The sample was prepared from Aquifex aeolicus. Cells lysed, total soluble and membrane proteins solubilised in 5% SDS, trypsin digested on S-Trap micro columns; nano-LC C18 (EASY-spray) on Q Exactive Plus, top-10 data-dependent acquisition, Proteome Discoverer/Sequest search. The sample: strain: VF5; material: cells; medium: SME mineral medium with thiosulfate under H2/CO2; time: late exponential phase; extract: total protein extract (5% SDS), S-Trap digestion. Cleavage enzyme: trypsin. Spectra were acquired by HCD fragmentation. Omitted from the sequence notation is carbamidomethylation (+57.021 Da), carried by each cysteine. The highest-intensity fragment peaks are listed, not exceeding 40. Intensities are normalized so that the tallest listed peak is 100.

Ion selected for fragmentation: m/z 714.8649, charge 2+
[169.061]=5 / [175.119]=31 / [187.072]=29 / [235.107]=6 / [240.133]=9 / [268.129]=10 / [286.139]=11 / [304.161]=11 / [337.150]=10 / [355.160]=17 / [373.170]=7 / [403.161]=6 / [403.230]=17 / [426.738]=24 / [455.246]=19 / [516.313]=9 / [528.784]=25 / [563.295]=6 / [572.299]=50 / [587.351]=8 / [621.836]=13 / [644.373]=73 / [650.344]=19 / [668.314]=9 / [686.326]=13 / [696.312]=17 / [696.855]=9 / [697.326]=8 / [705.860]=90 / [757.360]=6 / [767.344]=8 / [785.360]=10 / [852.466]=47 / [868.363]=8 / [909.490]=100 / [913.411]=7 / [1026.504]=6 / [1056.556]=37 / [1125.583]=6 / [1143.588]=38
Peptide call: EGVSFGHAGAIVER
ID confidence: 0.99
PTMs: none
Matched intensity: 91%
Bond coverage: 12 of 13
Precursor neutral mass: 1427.715 Da
Ions assigned:
| m/z | ion |
|---|---|
| 175.119 | y_1 |
| 304.161 | y_2 |
| 403.230 | y_3 |
| 516.313 | y_4 |
| 587.351 | y_5 |
| 644.373 | y_6 |
| 852.466 | y_8 |
| 426.738 | y_8++ |
| 909.490 | y_9 |
| 455.246 | y_9++ |
| 1056.556 | y_10 |
| 528.784 | y_10++ |
| 1143.588 | y_11 |
| 572.299 | y_11++ |
| 621.836 | y_12++ |
| 650.344 | y_13++ |
| 187.072 | b_2 |
| 286.139 | b_3 |
| 373.170 | b_4 |
| 785.360 | b_8 |
| 913.411 | b_10 |
| 1026.504 | b_11 |
| 563.295 | b_12++ |
| 169.061 | b_2-H2O |
| 268.129 | b_3-H2O |
| 355.160 | b_4-H2O |
| 696.312 | b_7-H2O |
| 767.344 | b_8-H2O |
| 757.360 | a_8 |
| 705.860 | precursor-H2O++ |
| 235.107 | internal SF |